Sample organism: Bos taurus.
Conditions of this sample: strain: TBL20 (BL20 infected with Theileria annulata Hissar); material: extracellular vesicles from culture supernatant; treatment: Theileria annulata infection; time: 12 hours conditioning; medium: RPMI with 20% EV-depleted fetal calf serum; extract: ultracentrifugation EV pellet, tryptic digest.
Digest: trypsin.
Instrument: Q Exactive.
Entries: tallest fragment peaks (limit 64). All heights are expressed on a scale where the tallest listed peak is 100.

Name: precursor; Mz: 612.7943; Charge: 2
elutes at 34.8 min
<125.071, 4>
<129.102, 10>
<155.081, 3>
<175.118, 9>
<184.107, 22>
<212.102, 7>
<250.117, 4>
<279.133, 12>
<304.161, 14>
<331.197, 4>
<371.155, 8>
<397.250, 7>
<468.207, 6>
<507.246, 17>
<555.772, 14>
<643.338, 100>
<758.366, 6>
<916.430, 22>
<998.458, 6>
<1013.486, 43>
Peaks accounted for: 155.08 [int(PG)], 175.12 [y1], 184.11 [a2], 212.10 [b2], 304.16 [y2], 371.16 [int(PGTD)], 468.21 [int(PPGTD)], 507.25 [y9^2+], 555.77 [y10^2+], 643.34 [y5], 758.37 [y6], 916.43 [y8], 1013.49 [y9]
ID: NPPGTDPLEER
Match probability: 99%
Modified residues: none
Molecular formula: C51H81N15O20
Mass error: -3.4 ppm
Intensity explained: 86%
Bond coverage: 7 of 10
Source protein: Cell cycle control protein 50A (TMEM30A, Q17QL5)
Protein positions: 216-226
Observed mass: 1223.574 Da
Stretches of unproven order: G4-T5, P7-E9